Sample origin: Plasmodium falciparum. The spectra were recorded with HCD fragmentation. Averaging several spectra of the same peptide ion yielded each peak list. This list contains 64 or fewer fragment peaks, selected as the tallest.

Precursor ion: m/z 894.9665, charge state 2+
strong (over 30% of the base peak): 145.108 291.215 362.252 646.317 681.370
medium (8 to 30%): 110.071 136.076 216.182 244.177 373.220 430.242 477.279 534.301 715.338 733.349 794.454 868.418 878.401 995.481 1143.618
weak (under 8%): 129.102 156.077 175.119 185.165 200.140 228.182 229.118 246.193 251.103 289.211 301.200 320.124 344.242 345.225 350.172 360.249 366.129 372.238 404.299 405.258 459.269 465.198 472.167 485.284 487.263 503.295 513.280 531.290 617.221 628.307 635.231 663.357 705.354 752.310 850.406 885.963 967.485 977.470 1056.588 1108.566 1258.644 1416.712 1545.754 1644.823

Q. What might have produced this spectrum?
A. (+144.10)-VEGTDSYVIFGDAK(+144.10)
Confidence: very strong, 99%

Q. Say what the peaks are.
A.
291.215 → y1+
362.252 → y2+
477.279 → y3+
534.301 → y4+
681.370 → y5+
794.454 → y6+
1056.588 → y8+
1143.618 → y9+
1258.644 → y10+
1416.712 → y12+
1545.754 → y13+
244.177 → b1+
373.220 → b2+
430.242 → b3+
531.290 → b4+
646.317 → b5+
733.349 → b6+
995.481 → b8+
1108.566 → b9+
344.242 → y2-H2O+
459.269 → y3-H2O+
663.357 → y5-H2O+
513.280 → b4-H2O+
628.307 → b5-H2O+
715.338 → b6-H2O+
878.401 → b7-H2O+
977.470 → b8-H2O+
216.182 → a1+
345.225 → a2+
503.295 → a4+
705.354 → a6+
967.485 → a8+
885.963 → precursor-H2O++
251.103 → internal-SY
320.124 → internal-FGD
350.172 → internal-SYV
366.129 → internal-DSY
465.198 → internal-DSYV
136.076 → imm Y
145.108 → cleaved tag

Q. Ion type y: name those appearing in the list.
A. y1, y2, y3, y4, y5, y6, y8, y9, y10, y12 and y13.

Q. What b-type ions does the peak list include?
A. b1, b2, b3, b4, b5, b6, b8 and b9.